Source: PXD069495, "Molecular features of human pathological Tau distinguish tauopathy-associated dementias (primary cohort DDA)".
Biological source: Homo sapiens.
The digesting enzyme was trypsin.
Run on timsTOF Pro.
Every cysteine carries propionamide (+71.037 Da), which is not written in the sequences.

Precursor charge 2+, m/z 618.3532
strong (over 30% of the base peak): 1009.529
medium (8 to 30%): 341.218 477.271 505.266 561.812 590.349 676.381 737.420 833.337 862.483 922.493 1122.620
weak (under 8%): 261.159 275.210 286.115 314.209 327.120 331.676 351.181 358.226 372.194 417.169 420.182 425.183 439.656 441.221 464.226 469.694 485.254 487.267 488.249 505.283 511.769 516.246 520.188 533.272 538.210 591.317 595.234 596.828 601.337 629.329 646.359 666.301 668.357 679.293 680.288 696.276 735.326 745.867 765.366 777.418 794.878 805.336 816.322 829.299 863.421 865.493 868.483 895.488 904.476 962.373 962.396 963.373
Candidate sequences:
#1 IISGQFLSDKK (confidence 99%)
Molecular formula: C56H94N14O17
Calculated mass: 1234.6921 Da
Mass error: -0.2 ppm
Backbone bonds with an ion: 8 of 10
Protein match: 1-phosphatidylinositol 4,5-bisphosphate phosphodiesterase beta-1 (PLCB1, Q9NQ66)
Residues the ladder does not order: S8-D9
Marked peaks: 1009.529 -> y9, 737.420 -> y6, 1122.620 -> y10, 477.271 -> y4, 561.812 -> y10 2+, 590.349 -> y5, 922.493 -> y8, 505.266 -> y9 2+, 275.210 -> y2, 646.359 -> b6, 314.209 -> b3, 261.159 -> internal FL, 904.476 -> y8-H2O, 865.493 -> y7, 629.329 -> b6-NH3